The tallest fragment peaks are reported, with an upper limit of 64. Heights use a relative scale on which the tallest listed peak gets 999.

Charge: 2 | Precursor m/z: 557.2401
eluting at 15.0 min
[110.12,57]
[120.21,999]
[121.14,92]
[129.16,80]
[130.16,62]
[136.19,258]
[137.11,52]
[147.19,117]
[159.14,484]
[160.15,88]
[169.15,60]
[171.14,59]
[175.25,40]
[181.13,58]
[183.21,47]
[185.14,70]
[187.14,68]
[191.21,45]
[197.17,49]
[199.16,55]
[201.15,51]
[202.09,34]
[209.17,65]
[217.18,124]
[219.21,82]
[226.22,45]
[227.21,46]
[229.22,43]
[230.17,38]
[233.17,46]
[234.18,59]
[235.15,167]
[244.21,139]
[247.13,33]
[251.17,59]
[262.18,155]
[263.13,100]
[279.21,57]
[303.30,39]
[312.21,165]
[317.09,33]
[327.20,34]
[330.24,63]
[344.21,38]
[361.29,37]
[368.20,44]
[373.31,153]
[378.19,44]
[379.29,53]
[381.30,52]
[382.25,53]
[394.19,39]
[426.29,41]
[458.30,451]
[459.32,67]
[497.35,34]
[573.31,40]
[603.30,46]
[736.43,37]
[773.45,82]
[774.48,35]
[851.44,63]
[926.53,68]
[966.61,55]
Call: FDDYDPVDK
Reliability: very high, 99%
Mods: none
Molecular formula: C50H68N10O19
Calculated mass: 1112.4662 Da
Error: -0.5 ppm
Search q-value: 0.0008
Protein match: Heterogeneous nuclear ribonucleoprotein A1, A2/B1 homolog isoform X1 (552027, A0A7M7GPH2)
Organism: Apis mellifera
Stretches of unproven order: F1-D2
Ions assigned:
y1	147.19
y2	262.18
y3	361.29
y4	458.30
y5	573.31
y6	736.43
y7	851.44
b2	263.13
b3	378.19
y1-18	129.16
y2-18	244.21
y3-17	344.21
a2	235.15
immonium Y	136.19
y4 13C	459.32

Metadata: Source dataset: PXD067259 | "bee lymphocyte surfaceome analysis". Material from Apis mellifera was analysed. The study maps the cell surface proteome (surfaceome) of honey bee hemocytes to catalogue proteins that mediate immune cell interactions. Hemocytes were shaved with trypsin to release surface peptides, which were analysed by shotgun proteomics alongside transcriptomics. The peptides come from proteins digested with trypsin. The mass spectrometer used was Orbitrap Exploris 240, with HCD as the fragmentation method. Low-resolution MS/MS; allow 0.5 m/z on fragment masses.